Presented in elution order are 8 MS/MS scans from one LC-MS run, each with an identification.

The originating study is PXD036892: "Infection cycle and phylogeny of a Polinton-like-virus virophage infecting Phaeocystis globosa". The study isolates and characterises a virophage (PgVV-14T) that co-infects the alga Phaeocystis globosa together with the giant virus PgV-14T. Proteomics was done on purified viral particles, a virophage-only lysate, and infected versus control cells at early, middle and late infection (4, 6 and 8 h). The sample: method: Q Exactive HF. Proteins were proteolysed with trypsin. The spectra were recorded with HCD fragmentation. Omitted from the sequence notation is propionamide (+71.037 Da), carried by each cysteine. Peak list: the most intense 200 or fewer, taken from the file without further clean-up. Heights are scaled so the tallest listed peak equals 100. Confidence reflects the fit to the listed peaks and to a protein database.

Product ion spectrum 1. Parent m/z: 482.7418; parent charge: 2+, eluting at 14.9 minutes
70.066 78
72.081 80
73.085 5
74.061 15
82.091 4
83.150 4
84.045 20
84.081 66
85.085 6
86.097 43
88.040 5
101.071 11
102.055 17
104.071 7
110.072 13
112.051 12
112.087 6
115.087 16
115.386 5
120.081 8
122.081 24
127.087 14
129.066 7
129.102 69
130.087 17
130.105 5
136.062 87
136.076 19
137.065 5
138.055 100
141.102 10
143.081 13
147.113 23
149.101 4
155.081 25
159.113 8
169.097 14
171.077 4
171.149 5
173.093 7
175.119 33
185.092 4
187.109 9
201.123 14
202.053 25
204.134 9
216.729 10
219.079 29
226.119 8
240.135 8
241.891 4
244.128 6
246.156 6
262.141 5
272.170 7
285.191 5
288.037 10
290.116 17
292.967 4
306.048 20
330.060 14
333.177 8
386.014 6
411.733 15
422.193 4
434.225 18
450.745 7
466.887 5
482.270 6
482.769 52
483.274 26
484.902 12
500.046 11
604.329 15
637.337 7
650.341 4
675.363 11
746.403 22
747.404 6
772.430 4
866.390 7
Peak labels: y1 = 147.113, y2 = 262.141, y3 = 333.177, y4 = 434.225, y6 = 604.329, y7 = 675.363, y8 = 746.403, b2 = 219.079, b3 = 290.116, y1-H2O = 129.102, y1-NH3 = 130.087, y2-H2O = 244.128, b2-CH4SO = 155.081, b3-CH4SO = 226.119, prec-CH4SO++ = 450.745, immonium T = 74.061, immonium K-NH3 = 84.081, immonium L/I = 86.097, immonium D = 88.040, immonium K-NH3 isotope = 85.085, y1-H2O isotope = 130.105, y8 isotope = 747.404
Candidate: AM[Oxidation]AAGITADK
Estimated confidence: 0.99
Chemical formula: C39H69N11O15S
Mass error: -0.5 ppm
Matched intensity: 31%

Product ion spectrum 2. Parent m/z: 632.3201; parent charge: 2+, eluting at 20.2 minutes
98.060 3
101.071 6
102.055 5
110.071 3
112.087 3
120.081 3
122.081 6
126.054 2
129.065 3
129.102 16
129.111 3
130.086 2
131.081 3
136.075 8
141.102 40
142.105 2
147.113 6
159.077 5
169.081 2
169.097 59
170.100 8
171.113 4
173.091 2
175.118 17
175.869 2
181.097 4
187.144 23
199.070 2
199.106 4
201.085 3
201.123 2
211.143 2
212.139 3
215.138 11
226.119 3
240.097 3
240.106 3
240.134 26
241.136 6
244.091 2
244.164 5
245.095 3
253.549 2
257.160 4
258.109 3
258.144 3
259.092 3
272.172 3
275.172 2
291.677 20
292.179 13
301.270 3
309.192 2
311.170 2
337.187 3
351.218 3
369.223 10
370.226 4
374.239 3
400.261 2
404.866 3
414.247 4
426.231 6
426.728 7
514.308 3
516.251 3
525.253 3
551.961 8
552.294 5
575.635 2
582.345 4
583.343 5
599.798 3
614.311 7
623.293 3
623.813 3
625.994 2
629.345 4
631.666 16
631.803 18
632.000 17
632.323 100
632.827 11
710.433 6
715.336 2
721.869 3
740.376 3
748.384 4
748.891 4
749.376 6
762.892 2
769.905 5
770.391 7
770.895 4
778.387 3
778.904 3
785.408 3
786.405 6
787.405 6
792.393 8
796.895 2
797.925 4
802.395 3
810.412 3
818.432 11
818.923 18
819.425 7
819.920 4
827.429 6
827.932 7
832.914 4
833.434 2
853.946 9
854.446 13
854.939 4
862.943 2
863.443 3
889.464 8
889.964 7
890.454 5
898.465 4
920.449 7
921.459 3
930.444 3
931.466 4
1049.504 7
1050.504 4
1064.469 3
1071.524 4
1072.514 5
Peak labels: y1 = 147.113, y2 = 244.164, y3 = 400.261, y4 = 514.308, y5 = 629.345, y6 = 792.393, y7 = 920.449, y8 = 1049.504, y8++ = 525.253, b2 = 215.138, y1-H2O = 129.102, y1-NH3 = 130.086, y8-H2O++ = 516.251, a2 = 187.144, prec-NH3++ = 623.813, immonium Q = 101.071, immonium E = 102.055, immonium R-NH3 = 112.087, immonium Y = 136.075, y7 isotope = 921.459, y8 isotope = 1050.504
Candidate: TLEQYDNRPK
Estimated confidence: 0.90
Chemical formula: C54H86N16O19
Mass error: +0.1 ppm
Matched intensity: 15%

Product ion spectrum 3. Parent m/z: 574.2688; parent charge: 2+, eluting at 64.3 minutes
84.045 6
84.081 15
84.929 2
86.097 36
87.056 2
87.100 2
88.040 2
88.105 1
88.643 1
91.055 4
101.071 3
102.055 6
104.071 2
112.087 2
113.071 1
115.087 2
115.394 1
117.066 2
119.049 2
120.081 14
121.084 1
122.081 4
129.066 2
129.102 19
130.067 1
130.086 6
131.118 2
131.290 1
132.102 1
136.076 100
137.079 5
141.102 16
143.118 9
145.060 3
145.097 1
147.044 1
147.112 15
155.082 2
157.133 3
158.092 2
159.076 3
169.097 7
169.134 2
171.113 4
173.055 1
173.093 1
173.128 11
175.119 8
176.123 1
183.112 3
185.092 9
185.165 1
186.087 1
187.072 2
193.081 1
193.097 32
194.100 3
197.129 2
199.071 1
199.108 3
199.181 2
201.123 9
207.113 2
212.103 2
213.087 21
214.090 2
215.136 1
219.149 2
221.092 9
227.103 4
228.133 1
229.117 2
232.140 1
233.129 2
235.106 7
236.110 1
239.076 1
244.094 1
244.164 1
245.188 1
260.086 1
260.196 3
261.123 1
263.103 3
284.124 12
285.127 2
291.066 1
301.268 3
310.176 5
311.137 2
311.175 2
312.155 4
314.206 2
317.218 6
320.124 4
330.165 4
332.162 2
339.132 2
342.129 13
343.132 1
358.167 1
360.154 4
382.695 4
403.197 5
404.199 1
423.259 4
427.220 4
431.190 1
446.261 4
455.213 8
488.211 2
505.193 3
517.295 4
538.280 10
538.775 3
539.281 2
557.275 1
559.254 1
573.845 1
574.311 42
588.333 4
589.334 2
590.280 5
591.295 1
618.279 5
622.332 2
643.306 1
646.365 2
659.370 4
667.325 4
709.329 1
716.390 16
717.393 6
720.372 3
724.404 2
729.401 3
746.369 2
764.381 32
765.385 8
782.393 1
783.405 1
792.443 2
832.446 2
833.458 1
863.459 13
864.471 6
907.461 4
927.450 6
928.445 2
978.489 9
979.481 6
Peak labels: y1 = 147.112, y2 = 310.176, y3 = 423.259, y4 = 538.280, y5 = 667.325, y6 = 764.381, y6++ = 382.695, y7 = 927.450, b2 = 221.092, y1-H2O = 129.102, y1-NH3 = 130.086, y6-H2O = 746.369, a2 = 193.097, PE-CO internal = 199.108, DL-CO internal = 201.123, PE internal = 227.103, DL internal = 229.117, YP-CO internal = 233.129, YP internal = 261.123, PED internal = 342.129, PEDL internal = 455.213, YPED internal = 505.193, PEDLY internal = 618.279, immonium E-H2O = 84.045, immonium K-NH3 = 84.081, immonium L/I = 86.097, immonium D = 88.040, immonium E = 102.055, immonium Y = 136.076, immonium L/I isotope = 87.100, immonium Y isotope = 137.079, a2 isotope = 194.100, PED internal isotope = 343.132, y4 isotope = 539.281, y6 isotope = 765.385, y7 isotope = 928.445
Candidate: GYYPEDLYK
Estimated confidence: 0.99
Chemical formula: C55H74N10O17
Mass error: -0.3 ppm
Matched intensity: 48%

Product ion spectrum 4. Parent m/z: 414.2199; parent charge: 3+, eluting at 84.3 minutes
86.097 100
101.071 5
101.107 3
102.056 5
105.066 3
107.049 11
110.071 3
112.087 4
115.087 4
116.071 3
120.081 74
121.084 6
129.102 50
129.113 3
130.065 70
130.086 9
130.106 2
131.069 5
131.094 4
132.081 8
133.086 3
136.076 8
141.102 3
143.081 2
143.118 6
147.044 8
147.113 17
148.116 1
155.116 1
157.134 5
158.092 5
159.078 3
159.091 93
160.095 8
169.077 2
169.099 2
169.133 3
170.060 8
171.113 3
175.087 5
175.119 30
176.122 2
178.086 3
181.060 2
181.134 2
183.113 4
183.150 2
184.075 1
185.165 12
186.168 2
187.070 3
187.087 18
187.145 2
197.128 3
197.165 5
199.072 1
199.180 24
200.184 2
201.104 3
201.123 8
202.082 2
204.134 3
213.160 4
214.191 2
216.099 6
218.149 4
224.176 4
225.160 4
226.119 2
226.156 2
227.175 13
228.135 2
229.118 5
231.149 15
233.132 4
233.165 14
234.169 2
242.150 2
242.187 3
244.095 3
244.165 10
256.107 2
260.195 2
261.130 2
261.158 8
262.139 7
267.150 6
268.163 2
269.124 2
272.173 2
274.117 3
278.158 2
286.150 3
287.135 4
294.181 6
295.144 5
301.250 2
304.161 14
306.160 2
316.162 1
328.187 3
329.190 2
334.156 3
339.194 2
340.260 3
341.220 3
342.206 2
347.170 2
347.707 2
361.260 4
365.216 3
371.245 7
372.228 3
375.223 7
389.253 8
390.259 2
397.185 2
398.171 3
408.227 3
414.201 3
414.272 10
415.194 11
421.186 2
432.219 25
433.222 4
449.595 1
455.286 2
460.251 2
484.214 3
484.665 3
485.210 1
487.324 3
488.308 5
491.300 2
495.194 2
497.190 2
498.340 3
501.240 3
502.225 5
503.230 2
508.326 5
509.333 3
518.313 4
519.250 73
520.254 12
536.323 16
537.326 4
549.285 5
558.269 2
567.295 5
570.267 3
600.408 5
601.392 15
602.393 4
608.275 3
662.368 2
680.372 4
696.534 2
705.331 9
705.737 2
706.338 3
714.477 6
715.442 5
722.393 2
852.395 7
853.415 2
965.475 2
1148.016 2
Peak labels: y1 = 175.119, y2 = 304.161, y3 = 432.219, y4 = 519.250, y5 = 705.331, y6 = 852.395, b2 = 242.187, b3 = 389.253, b4 = 536.323, y1-NH3 = 158.092, y2-H2O = 286.150, y2-NH3 = 287.135, y4-H2O = 501.240, y4-NH3 = 502.225, b2-H2O = 224.176, b2-NH3 = 225.160, b3-H2O = 371.245, b3-NH3 = 372.228, b4-H2O = 518.313, a1 = 101.107, a2 = 214.191, a3 = 361.260, a4 = 508.326, SQ internal = 216.099, LF-CO internal = 233.165, WS-H2O internal = 256.107, LF internal = 261.158, FF-CO internal = 267.150, WS internal = 274.117, FF internal = 295.144, FW-CO internal = 306.160, FW internal = 334.156, LFF internal = 408.227, FWS internal = 421.186, immonium L/I = 86.097, immonium Q = 101.071, immonium E = 102.056, immonium R-NH3 = 112.087, immonium F = 120.081, immonium R = 129.113, immonium W = 159.091, immonium F isotope = 121.084, immonium W isotope = 160.095, y1 isotope = 176.122, LF-CO internal isotope = 234.169, b3 isotope = 390.259, y3 isotope = 433.222, y4-NH3 isotope = 503.230, a4 isotope = 509.333, y4 isotope = 520.254, b4 isotope = 537.326, y5 isotope = 706.338
Candidate: KLFFWSQER
Estimated confidence: 0.99
Chemical formula: C60H85N15O14
Mass error: -1.7 ppm
Matched intensity: 51%

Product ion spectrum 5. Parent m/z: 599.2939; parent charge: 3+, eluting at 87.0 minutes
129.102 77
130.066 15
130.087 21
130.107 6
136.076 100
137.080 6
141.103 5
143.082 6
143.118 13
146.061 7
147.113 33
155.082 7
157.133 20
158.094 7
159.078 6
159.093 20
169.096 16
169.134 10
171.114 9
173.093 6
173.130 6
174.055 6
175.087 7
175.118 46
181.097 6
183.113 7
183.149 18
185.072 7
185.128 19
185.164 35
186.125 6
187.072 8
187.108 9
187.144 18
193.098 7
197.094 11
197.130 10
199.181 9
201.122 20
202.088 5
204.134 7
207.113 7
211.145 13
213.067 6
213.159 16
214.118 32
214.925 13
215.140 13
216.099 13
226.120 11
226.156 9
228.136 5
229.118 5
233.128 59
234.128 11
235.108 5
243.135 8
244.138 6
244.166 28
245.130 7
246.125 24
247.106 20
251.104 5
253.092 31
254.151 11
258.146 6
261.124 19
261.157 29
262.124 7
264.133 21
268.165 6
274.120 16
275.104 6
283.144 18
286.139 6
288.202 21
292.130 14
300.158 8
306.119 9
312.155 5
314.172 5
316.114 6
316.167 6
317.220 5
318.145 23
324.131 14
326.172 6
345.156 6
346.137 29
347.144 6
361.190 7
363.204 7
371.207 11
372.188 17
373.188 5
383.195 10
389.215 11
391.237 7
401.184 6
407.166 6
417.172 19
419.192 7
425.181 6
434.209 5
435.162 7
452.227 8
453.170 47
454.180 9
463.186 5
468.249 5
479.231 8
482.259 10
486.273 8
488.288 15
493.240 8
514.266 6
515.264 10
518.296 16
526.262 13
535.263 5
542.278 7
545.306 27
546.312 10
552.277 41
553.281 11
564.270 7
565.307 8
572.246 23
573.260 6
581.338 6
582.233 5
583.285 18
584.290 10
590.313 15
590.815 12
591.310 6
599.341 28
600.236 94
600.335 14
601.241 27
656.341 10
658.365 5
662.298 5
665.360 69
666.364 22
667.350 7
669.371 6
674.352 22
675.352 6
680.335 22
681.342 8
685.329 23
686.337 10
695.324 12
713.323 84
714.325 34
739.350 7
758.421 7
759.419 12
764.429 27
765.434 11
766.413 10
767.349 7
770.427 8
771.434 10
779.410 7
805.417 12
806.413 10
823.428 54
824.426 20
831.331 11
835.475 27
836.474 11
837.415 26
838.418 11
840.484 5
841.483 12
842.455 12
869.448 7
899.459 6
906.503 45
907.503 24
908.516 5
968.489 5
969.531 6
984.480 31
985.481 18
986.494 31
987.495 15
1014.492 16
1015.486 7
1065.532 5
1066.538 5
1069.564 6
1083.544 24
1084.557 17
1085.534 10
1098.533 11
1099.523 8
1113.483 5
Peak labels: y1 = 147.113, y2 = 261.157, y3 = 389.215, y4 = 552.277, y5 = 665.360, y6 = 766.413, y7 = 823.428, y8 = 986.494, y9 = 1083.544, y9++ = 542.278, y13+++ = 515.264, b2 = 253.092, b3 = 324.131, b4 = 453.170, b6 = 713.323, y1-H2O = 129.102, y1-NH3 = 130.087, y3-NH3 = 372.188, y7-H2O = 805.417, y8-H2O = 968.489, y9-H2O = 1065.532, y10-NH3++ = 590.313, b3-H2O = 306.119, b4-H2O = 435.162, b5-H2O = 582.233, a6 = 685.329, DAE internal = 316.114, PYG internal = 318.145, PYGT internal = 419.192, immonium Y = 136.076, y1-H2O isotope = 130.107, immonium Y isotope = 137.080, y3-NH3 isotope = 373.188, y4 isotope = 553.281, y10-NH3++ isotope = 590.815, y5 isotope = 666.364, a6 isotope = 686.337, b6 isotope = 714.325, y7-H2O isotope = 806.413, y7 isotope = 824.426, y8 isotope = 987.495, y9-H2O isotope = 1066.538, y9 isotope = 1084.557
Candidate: HDAEFLPYGTLYQNK
Estimated confidence: 0.99
Chemical formula: C83H118N20O25
Mass error: +1.2 ppm
Matched intensity: 34%

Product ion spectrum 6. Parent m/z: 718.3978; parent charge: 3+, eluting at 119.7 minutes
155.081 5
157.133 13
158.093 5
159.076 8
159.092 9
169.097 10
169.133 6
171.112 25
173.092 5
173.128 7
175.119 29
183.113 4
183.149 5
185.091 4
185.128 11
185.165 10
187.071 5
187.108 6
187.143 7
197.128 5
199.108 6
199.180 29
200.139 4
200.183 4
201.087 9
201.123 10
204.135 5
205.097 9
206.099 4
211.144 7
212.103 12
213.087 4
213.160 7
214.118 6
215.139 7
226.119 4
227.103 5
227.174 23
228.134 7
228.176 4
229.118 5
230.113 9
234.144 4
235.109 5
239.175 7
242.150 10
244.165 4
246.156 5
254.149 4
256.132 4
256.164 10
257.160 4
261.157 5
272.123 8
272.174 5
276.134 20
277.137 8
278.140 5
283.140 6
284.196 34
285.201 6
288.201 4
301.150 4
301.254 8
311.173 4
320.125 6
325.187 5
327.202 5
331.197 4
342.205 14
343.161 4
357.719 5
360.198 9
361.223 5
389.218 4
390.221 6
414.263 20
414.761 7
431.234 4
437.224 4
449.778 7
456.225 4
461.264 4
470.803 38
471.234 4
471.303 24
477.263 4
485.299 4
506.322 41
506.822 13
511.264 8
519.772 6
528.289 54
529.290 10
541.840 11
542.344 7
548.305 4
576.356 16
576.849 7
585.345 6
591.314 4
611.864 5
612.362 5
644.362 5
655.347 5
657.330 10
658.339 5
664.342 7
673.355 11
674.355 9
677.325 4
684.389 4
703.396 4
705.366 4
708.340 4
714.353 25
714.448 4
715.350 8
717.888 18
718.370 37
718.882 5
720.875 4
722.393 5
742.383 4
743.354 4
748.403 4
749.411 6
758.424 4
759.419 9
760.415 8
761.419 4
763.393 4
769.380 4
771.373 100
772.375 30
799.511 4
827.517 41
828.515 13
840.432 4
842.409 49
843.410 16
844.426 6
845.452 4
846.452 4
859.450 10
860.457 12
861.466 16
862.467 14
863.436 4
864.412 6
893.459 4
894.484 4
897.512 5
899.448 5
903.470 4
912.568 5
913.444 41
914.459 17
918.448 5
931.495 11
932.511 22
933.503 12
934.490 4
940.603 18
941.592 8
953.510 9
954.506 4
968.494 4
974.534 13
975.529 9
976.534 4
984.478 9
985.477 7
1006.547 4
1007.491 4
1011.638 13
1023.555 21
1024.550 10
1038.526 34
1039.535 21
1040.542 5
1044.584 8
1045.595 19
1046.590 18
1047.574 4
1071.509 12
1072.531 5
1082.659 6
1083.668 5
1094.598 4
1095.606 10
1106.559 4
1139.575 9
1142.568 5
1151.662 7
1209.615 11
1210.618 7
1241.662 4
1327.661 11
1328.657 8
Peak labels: y1 = 175.119, y2 = 246.156, y3 = 360.198, y4 = 431.234, y5 = 528.289, y6 = 657.330, y7 = 714.353, y8 = 771.373, y9 = 842.409, y10 = 913.444, y11 = 984.478, y12 = 1071.509, y13 = 1142.568, b6++ = 357.719, b7 = 827.517, b7++ = 414.263, b8 = 940.603, b8++ = 470.803, b9 = 1011.638, b9++ = 506.322, b10 = 1082.659, b10++ = 541.840, b11++ = 585.345, b19++ = 897.512, y1-NH3 = 158.093, y5-NH3 = 511.264, y5-NH3++ = 256.132, b11-H2O++ = 576.356, b11-NH3++ = 576.849, b12-H2O++ = 611.864, LA-CO internal = 157.133, AS internal = 159.076, PA internal = 169.097, PT-CO internal = 171.112, LA internal = 185.128, IV-CO internal = 185.165, GE internal = 187.071, TI-CO internal = 187.143, TI-H2O internal = 197.128, PT internal = 199.108, LL-CO internal = 199.180, AAS-H2O internal = 212.103, IV internal = 213.160, AAA internal = 214.118, TI internal = 215.139, EP internal = 227.103, LL internal = 227.174, AAS internal = 230.113, LAA internal = 256.164, PAN internal = 283.140, AASA internal = 301.150, LL-CO internal isotope = 200.183, LL internal isotope = 228.176, b7++ isotope = 414.761, b8++ isotope = 471.303, b9++ isotope = 506.822, y5 isotope = 529.290, b10++ isotope = 542.344, b12-H2O++ isotope = 612.362, y6 isotope = 658.339, y7 isotope = 715.350, y8 isotope = 772.375, b7 isotope = 828.515, y9 isotope = 843.410, y11 isotope = 985.477, b10 isotope = 1083.668
Candidate: FRPTIVLLAASAAAGGEPANAR
Estimated confidence: 0.99
Chemical formula: C95H157N29O28
Mass error: -1.7 ppm
Matched intensity: 50%

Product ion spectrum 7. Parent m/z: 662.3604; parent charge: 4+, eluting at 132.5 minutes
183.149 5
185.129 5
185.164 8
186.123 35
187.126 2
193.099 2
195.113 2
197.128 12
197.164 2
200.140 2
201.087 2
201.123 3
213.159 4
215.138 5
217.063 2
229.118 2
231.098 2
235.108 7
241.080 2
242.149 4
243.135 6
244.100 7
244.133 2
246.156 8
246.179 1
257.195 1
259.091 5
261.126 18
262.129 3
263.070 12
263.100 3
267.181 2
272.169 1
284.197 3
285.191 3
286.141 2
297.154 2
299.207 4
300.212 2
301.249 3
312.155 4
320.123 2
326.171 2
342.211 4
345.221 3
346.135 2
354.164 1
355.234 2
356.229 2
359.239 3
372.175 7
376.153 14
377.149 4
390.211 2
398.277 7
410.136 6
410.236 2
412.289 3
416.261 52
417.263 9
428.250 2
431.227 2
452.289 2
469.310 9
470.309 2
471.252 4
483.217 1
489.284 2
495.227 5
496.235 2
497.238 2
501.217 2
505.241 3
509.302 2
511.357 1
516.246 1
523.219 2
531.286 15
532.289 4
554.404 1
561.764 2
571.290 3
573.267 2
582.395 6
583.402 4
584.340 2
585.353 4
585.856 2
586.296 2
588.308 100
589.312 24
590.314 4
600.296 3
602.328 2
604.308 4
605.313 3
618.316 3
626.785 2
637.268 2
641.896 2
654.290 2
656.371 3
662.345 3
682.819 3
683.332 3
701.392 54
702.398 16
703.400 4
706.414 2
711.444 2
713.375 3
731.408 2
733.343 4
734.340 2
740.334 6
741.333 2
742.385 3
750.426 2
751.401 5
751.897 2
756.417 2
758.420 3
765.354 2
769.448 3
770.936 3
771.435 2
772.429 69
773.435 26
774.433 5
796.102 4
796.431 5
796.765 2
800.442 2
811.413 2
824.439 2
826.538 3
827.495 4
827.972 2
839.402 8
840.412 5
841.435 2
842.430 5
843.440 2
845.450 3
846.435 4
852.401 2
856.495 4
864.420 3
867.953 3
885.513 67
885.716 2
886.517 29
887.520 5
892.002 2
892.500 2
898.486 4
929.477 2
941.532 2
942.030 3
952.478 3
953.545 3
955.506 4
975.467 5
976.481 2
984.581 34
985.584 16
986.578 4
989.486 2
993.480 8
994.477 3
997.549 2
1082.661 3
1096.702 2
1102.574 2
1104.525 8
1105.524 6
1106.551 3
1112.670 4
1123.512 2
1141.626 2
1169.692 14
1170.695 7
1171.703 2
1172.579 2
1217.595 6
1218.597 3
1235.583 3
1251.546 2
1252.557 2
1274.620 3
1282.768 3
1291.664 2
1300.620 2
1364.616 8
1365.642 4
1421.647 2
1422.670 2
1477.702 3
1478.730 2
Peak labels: y2 = 246.156, y3 = 359.239, y4 = 416.261, y5 = 531.286, y6 = 588.308, y7 = 701.392, y8 = 772.429, y9 = 885.513, y10 = 984.581, y11 = 1112.670, y12 = 1169.692, y12++ = 585.353, y13 = 1282.768, y13++ = 641.896, y14++ = 706.414, y15++ = 770.936, y17++ = 892.002, y18++ = 941.532, y23+++ = 796.102, b2 = 261.126, b3 = 376.153, b4 = 523.219, b6 = 637.268, b7 = 765.354, b8 = 864.420, b10 = 1106.551, b11 = 1235.583, b12++ = 682.819, y3-NH3 = 342.211, y6-NH3++ = 286.141, b2-CH4SO = 197.128, b3-CH4SO = 312.155, b5-CH4SO = 516.246, b6-CH4SO = 573.267, b9-H2O = 975.467, b11-H2O = 1217.595, b17-NH3++ = 929.477, a4 = 495.227, LA internal = 185.129, VL-CO internal = 185.164, GK internal = 186.123, VE-CO internal = 201.123, VL internal = 213.159, EL-CO internal = 215.138, VE internal = 229.118, EE-CO internal = 231.098, DF-CO internal = 235.108, EE-H2O internal = 241.080, AIG internal = 242.149, EL internal = 243.135, EE internal = 259.091, M[Oxidation]D internal = 263.070, DF internal = 263.100, VLA internal = 284.197, GKV internal = 285.191, IGK internal = 299.207, DFG internal = 320.123, ELE-H2O internal = 354.164, LAIG internal = 355.234, ELE internal = 372.175, FGGK internal = 390.211, IGKV internal = 398.277, M[Oxidation]DF internal = 410.136, KVLA internal = 412.289, EIGK internal = 428.250, ELEE internal = 501.217, GK internal isotope = 187.126, b2 isotope = 262.129, IGK internal isotope = 300.212, y4 isotope = 417.263, a4 isotope = 496.235, y5 isotope = 532.289, y12++ isotope = 585.856, y6 isotope = 589.312, y6 2nd isotope = 590.314, y7 isotope = 702.398, y7 2nd isotope = 703.400, y15++ isotope = 771.435, y8 isotope = 773.435, y8 2nd isotope = 774.433, y23+++ isotope = 796.431, y23+++ 2nd isotope = 796.765, y9 isotope = 886.517, y9 2nd isotope = 887.520, y17++ isotope = 892.500, y18++ isotope = 942.030, y10 isotope = 985.584, y12 isotope = 1170.695, y12 2nd isotope = 1171.703, b11-H2O isotope = 1218.597
Candidate: IM[Oxidation]DFGGKVELEEIGKVLAIGDGIAR
Estimated confidence: 0.99
Chemical formula: C117H196N30O37S
Mass error: +1.0 ppm
Matched intensity: 73%

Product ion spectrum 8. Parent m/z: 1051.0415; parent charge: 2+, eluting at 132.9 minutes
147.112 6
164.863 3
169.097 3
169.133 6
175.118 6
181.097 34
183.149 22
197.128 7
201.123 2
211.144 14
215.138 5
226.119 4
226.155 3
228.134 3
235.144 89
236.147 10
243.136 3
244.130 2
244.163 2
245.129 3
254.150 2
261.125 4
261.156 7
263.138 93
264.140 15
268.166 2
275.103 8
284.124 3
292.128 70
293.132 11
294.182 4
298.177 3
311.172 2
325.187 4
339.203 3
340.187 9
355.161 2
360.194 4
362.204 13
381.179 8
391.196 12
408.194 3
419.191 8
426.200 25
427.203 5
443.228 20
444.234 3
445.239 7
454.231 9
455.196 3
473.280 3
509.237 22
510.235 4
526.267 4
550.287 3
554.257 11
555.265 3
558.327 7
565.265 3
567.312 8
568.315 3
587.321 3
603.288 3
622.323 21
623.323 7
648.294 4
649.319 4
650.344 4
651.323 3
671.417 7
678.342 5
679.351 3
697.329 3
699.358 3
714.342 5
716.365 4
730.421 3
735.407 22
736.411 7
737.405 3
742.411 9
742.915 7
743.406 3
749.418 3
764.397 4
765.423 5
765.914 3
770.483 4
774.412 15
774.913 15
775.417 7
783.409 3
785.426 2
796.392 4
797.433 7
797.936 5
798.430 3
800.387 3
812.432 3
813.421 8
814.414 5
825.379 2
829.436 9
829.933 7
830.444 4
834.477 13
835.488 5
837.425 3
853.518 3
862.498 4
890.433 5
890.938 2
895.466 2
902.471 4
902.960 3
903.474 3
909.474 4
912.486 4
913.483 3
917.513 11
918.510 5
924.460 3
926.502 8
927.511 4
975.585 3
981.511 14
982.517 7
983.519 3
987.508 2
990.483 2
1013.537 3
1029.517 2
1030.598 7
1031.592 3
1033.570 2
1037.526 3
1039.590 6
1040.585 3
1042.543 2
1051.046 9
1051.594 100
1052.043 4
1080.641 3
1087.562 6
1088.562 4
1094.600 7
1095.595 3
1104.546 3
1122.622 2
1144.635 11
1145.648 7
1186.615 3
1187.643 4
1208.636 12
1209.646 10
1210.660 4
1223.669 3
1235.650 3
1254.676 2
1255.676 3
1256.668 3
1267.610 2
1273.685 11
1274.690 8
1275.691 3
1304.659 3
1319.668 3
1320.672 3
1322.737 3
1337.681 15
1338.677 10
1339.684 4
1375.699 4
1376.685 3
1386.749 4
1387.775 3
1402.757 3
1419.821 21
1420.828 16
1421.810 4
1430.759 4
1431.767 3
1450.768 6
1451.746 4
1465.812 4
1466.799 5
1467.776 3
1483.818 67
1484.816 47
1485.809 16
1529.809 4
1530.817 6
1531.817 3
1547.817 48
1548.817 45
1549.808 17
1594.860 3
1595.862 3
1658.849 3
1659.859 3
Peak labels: y1 = 147.112, y2 = 261.156, y3 = 362.204, y4 = 509.237, y5 = 622.323, y6 = 735.407, y7 = 834.477, y8 = 981.511, y9 = 1094.600, y10 = 1208.636, y11 = 1337.681, y12 = 1450.768, y13 = 1547.817, y13++ = 774.412, b2 = 263.138, b3 = 426.200, b4 = 554.257, b6 = 764.397, b10 = 1267.610, y2-NH3 = 244.130, y4-CH4SO = 445.239, y5-CH4SO = 558.327, y8-CH4SO = 917.513, y9-CH4SO = 1030.598, y10-CH4SO = 1144.635, y11-CH4SO = 1273.685, y11-H2O = 1319.668, y13-CH4SO = 1483.818, y13-H2O = 1529.809, y13-CH4SO++ = 742.411, y14-NH3 = 1658.849, y14-H2O++ = 829.436, b2-H2O = 245.129, b3-H2O = 408.194, a2 = 235.144, a4 = 526.267, prec++ = 1051.046, PI-CO internal = 183.149, PI internal = 211.144, IE-CO internal = 215.138, QP internal = 226.119, NL internal = 228.134, IE internal = 243.136, LM[Oxidation] internal = 261.125, YQ internal = 292.128, QPI internal = 339.203, PIE internal = 340.187, LM[Oxidation]V internal = 360.194, VYQ internal = 391.196, PIEN internal = 454.231, LM[Oxidation]VL internal = 473.280, PIENL internal = 567.312, a2 isotope = 236.147, b2 isotope = 264.140, YQ internal isotope = 293.132, b3 isotope = 427.203, b4 isotope = 555.265, PIENL internal isotope = 568.315, y5 isotope = 623.323, y6 isotope = 736.411, y13-CH4SO++ isotope = 742.915, y13++ isotope = 774.913, y13++ 2nd isotope = 775.417, y14-H2O++ isotope = 829.933, y8-CH4SO isotope = 918.510, y8 isotope = 982.517, y8 2nd isotope = 983.519, y9 isotope = 1095.595, y10-CH4SO isotope = 1145.648, y10 isotope = 1209.646, y11-CH4SO isotope = 1274.690, y11-CH4SO 2nd isotope = 1275.691, y11-H2O isotope = 1320.672, y11 isotope = 1338.677, y11 2nd isotope = 1339.684, y13-CH4SO isotope = 1484.816, y13-CH4SO 2nd isotope = 1485.809, y13-H2O isotope = 1530.817, y13-H2O 2nd isotope = 1531.817, y13 isotope = 1548.817, y13 2nd isotope = 1549.808, y14-NH3 isotope = 1659.859
Candidate: YVYQPIENLM[Oxidation]VLLM[Oxidation]TNK
Estimated confidence: 0.99
Chemical formula: C95H153N21O28S2
Mass error: +2.3 ppm
Matched intensity: 64%